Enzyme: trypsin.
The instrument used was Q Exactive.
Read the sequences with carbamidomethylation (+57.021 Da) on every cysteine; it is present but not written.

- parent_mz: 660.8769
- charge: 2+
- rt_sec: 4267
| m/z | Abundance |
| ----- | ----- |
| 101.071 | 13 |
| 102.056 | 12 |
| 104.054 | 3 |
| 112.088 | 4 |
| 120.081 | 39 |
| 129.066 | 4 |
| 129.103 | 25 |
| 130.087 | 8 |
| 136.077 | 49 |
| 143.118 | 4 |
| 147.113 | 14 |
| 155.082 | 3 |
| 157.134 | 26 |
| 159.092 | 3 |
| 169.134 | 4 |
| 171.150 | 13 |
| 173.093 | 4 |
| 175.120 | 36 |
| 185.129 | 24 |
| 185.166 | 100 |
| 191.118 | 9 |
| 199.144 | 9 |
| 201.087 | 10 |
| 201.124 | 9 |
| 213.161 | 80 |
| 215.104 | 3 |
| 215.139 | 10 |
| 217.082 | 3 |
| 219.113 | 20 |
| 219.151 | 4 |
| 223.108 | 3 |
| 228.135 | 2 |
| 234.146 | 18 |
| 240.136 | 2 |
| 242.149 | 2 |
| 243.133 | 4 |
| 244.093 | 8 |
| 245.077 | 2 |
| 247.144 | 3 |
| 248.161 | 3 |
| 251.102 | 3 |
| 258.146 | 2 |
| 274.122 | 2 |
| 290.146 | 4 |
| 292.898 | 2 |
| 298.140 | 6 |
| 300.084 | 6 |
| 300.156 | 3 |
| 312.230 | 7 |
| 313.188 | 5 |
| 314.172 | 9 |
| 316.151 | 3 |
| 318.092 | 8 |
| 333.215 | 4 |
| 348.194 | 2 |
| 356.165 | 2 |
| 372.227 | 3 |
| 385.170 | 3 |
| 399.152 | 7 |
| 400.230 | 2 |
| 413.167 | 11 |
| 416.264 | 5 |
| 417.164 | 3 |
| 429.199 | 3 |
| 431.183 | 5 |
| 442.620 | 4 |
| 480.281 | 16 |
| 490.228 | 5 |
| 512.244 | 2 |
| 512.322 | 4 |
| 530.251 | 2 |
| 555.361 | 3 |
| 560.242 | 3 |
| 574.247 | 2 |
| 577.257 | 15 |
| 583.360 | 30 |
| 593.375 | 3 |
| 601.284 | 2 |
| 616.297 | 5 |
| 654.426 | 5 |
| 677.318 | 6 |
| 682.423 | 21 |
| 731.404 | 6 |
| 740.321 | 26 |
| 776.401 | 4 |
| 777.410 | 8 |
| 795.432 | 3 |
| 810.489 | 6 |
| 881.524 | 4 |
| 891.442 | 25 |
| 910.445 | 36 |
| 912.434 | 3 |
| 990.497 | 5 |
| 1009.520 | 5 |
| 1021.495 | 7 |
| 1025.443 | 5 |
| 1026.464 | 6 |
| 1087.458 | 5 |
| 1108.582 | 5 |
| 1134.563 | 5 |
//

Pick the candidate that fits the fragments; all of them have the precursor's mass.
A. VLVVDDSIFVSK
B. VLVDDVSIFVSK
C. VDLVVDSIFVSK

Answer: A, VLVVDDSIFVSK. The b and y ion matches total 11 for A, 9 for B and 7 for C.

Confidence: almost certain
Fragment ions: 185.17 (a2); 213.16 (b2); 120.08 (imm(F)); 910.45 (y8); 129.10 (y1-18); 234.15 (y2); 480.28 (y4); 147.11 (y1); 314.17 (internal VVD); 130.09 (y1-17); 777.41 (y7-18); 318.09 (internal DDS); 312.23 (b3); 298.14 (internal DSI-18); 300.08 (internal DDS-18); 1009.52 (y9); 431.18 (internal DDSI); 1108.58 (y10); 333.22 (y3); 795.43 (y7); 417.16 (internal VDDS); 316.15 (internal DSI); 593.38 (y5); 429.20 (internal VVDD); 348.19 (internal SIF)